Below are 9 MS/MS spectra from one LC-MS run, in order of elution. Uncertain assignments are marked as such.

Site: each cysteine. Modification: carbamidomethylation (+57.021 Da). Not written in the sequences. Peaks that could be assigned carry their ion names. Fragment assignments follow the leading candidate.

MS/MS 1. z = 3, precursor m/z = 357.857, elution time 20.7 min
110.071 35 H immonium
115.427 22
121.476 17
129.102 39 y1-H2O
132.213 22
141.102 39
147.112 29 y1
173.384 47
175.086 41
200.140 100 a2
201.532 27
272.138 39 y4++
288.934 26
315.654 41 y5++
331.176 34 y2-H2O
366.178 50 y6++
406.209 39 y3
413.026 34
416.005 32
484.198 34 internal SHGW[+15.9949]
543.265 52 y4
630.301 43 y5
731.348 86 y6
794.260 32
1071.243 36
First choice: NLLTSHGW[+15.9949]K
Probability: 75%

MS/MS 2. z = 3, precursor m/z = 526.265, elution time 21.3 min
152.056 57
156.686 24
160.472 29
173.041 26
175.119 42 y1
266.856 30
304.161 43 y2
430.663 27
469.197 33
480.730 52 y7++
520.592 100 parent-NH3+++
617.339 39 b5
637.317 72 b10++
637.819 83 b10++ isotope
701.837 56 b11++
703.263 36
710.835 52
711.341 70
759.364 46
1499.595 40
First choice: RAFLEENQREQ[+0.9840]R
Probability: 65%
Alternatives: RAFLEENQ[+0.9840]REQR (confidence 10%)
The site of the modification is ambiguous.

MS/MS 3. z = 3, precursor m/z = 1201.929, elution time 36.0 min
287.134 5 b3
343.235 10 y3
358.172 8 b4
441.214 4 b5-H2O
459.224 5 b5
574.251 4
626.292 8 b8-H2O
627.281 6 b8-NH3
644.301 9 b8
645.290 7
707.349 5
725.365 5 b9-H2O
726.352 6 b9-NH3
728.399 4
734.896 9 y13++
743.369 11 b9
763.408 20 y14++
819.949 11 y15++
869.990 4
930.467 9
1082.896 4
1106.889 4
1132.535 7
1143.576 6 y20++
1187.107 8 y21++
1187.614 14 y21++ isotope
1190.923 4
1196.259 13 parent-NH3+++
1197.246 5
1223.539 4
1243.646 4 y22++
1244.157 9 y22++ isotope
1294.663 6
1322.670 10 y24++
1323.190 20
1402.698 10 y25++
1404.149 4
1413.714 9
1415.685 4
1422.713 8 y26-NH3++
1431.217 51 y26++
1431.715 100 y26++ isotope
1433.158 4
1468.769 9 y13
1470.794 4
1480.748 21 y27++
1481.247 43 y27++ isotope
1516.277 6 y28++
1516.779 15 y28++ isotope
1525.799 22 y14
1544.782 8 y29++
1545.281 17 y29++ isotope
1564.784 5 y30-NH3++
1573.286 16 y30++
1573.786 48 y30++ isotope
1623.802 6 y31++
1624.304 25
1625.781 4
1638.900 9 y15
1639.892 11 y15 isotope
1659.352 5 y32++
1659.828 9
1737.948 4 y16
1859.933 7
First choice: ASQATGGAVGCGTISQ[+0.9840]YQQVLGPNYTHAVETLPVK
Probability: 35%
Alternatives: ASQATGGAVGCGTISQYQ[+0.9840]QVLGPNYTHAVETLPVK (confidence 35%); ASQATGGAVGCGTISQYQQ[+0.9840]VLGPNYTHAVETLPVK (confidence 30%)
The site of the modification is ambiguous.

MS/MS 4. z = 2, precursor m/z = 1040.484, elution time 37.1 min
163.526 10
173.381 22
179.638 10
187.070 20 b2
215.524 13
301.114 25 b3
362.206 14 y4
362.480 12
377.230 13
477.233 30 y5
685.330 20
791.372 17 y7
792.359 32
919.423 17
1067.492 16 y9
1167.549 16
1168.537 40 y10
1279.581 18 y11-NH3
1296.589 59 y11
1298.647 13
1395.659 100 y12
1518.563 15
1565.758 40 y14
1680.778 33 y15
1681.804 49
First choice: GENVDGIVQTFQ[+0.9840]WQN[+0.9840]GGTK
Probability: 45%
Alternatives: GENVDGIVQTFQWQ[+0.9840]N[+0.9840]GGTK (confidence 35%); GENVDGIVQ[+0.9840]TFQWQN[+0.9840]GGTK (confidence 10%)
The site of the modification is ambiguous.

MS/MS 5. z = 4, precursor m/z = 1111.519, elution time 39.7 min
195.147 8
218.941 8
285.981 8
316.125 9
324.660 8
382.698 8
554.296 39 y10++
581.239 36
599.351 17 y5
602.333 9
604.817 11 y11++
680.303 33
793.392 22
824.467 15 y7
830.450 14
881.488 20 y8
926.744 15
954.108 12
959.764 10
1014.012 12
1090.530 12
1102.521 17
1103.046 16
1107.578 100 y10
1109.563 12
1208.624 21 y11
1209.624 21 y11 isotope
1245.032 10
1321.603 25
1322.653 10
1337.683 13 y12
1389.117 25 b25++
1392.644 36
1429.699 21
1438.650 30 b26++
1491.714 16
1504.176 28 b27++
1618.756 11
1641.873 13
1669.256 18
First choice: VDVGW[+15.9949]SEAPEAHHWELFLQDNDGGAVMVETPEGPQPVEVR
Probability: 15%
Alternatives: VDVGWSEAPEAHHW[+15.9949]ELFLQDNDGGAVMVETPEGPQPVEVR (confidence 15%)
The site of the modification is ambiguous.

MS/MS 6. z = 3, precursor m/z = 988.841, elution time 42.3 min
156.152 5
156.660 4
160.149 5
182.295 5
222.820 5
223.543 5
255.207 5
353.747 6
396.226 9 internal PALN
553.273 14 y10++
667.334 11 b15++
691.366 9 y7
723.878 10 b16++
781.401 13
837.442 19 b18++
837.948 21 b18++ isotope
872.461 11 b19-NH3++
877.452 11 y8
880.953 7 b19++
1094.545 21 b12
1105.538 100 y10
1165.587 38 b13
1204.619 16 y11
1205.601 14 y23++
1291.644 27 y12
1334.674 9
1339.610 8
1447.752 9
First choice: AAAGNGIAHTMVAPALNLSVPMWGLSGTEK
Probability: 90%
Formula: C130H210N36O39S2
Monoisotopic mass: 2963.4997 Da
Bonds covered: 10 of 29
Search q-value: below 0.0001

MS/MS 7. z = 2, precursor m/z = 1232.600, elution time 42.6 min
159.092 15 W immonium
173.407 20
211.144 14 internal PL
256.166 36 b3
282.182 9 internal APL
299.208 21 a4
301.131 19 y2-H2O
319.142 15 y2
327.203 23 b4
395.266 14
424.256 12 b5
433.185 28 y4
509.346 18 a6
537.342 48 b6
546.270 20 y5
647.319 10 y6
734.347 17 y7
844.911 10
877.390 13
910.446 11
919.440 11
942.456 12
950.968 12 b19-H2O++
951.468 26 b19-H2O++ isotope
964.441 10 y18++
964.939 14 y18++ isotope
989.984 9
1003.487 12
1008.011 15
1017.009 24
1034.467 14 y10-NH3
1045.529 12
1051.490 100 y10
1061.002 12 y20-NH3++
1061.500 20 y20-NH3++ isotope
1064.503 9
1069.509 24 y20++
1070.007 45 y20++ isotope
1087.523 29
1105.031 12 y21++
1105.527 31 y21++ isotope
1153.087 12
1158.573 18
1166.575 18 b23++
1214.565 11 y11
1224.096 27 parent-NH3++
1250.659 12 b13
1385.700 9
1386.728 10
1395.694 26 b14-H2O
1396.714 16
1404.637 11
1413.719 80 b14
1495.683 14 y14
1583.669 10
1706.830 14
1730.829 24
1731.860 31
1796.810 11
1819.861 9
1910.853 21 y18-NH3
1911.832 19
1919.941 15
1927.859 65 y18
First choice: VGVAPLPTFSGHSYPGYSTIGGWN
Probability: 99%
Formula: C115H162N28O33
Monoisotopic mass: 2463.1859 Da
Bonds covered: 13 of 23
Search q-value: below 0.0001

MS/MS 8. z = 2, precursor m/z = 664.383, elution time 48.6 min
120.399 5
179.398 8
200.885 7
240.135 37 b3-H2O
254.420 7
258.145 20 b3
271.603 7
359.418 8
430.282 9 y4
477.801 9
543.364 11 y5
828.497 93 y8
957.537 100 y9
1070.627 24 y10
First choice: GSLLEGDLLAALR
Probability: 90%
Formula: C58H102N16O19
Monoisotopic mass: 1326.7507 Da
Bonds covered: 5 of 12
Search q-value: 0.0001

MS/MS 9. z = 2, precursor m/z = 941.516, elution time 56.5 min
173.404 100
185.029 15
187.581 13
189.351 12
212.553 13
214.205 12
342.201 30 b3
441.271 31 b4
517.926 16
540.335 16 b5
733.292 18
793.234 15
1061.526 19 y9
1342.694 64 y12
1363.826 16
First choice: DLLVVPLAGYLPAWFAH
Probability: 90%
Formula: C94H136N20O21
Monoisotopic mass: 1881.0189 Da
Bonds covered: 4 of 16
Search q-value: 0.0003

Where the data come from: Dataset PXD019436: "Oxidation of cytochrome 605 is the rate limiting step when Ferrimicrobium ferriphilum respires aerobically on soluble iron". Biological source: Ferrimicrobium acidiphilum DSM 19497. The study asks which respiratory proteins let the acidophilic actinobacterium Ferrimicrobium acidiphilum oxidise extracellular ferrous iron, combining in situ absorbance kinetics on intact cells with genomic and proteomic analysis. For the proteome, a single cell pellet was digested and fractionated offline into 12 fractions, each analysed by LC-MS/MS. Recorded for this sample: strain: DSM 19497; material: cells. Digestion of the proteins employed trypsin. These are HCD spectra acquired on Orbitrap Fusion.